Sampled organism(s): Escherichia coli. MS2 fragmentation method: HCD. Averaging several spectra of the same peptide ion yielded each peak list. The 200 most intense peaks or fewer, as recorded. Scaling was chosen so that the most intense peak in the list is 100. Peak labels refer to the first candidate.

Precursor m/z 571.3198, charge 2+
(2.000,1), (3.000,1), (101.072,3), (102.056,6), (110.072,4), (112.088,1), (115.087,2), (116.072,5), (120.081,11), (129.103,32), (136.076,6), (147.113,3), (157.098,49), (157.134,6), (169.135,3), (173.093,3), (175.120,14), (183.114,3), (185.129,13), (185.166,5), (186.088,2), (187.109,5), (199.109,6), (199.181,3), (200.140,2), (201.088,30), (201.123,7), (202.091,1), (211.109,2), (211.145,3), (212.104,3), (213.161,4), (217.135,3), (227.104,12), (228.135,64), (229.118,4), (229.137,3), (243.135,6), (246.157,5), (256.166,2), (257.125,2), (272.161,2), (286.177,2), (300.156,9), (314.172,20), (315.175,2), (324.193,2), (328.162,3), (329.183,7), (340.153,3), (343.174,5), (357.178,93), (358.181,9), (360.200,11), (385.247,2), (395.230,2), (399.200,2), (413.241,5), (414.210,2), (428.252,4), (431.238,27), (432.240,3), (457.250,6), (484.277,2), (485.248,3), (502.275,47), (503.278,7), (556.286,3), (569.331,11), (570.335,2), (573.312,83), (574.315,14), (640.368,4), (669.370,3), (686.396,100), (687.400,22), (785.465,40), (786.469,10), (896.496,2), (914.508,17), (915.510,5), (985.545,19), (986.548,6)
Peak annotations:
ion	m/z
imm E	102.056
imm R-NH3	112.088
a1	129.103
b1	157.098
int LA-CO	157.134
int AE-CO	173.093
y1	175.120
int LA	185.129
int VL-CO	185.166
int AN	186.088
a2	200.140
int AE	201.088
int EV-CO	201.123
int AE isotope	202.091
int EV-H2O	211.109
int VL	213.161
b2	228.135
int EV	229.118
b2 isotope	229.137
y2	246.157
int LAA	256.166
int AAN	257.125
int AEV	300.156
int AAAN	328.162
a3	329.183
y3-NH3	343.174
b3	357.178
b3 isotope	358.181
y3	360.200
int AEVL	413.241
y4-NH3	414.210
y4	431.238
y4 isotope	432.240
y5-NH3	485.248
y5	502.275
y5 isotope	503.278
y6-NH3	556.286
b5	569.331
b5 isotope	570.335
y6	573.312
y6 isotope	574.315
b6	640.368
y7-NH3	669.370
y7	686.396
y7 isotope	687.400
y8	785.465
y8 isotope	786.469
y9	914.508
y9 isotope	915.510
y10	985.545
y10 isotope	986.548
Hits:
1. (carb)-LAEVLAAANAR (almost certain, 99%)
PTMs: carbamylation on the N-terminus
Chemical formula: C48H84N16O16
Monoisotopic mass: 1140.6251 Da
Bonds covered: 10 of 10
From protein: Large ribosomal subunit protein bL9 (rplI, P0A7R1)
Order taken from the database: none